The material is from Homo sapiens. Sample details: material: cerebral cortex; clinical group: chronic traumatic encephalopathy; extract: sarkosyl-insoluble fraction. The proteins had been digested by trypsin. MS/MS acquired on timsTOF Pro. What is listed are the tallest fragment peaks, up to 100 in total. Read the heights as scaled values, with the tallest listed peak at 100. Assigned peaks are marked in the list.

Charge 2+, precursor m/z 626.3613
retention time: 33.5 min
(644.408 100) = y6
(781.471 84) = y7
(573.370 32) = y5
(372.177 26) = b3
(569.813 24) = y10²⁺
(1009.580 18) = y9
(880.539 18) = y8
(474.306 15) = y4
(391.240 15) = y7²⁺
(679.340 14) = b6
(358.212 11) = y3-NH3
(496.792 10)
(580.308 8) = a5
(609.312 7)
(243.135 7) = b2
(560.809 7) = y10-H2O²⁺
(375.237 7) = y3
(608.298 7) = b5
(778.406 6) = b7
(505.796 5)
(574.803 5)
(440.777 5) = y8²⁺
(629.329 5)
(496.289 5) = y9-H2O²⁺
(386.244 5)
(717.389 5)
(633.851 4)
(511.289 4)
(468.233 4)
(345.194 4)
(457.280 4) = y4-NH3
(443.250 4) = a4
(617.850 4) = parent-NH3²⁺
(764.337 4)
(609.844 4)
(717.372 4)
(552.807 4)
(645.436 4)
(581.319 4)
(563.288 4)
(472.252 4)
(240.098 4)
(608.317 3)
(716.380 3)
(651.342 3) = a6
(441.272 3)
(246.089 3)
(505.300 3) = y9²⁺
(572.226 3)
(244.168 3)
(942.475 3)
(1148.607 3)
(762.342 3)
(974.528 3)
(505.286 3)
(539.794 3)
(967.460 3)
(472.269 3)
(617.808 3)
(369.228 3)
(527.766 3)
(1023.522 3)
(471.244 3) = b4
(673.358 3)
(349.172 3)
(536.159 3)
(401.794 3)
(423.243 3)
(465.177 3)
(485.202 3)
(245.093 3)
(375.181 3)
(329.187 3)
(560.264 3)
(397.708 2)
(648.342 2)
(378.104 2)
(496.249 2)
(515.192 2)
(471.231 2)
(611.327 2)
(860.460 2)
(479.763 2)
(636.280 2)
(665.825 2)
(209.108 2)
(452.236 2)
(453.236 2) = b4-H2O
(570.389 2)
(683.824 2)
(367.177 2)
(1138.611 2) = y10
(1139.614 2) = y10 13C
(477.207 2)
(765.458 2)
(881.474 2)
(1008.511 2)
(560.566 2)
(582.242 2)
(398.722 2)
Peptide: IEEVHAVVTVR
Estimated probability: 0.99
Formula: C55H94N16O17 | Theoretical neutral mass: 1250.6983 Da | Backbone bonds with an ion: 8 of 10 | Taxon: Homo sapiens | Order not fixed by the main ion series: T9-R11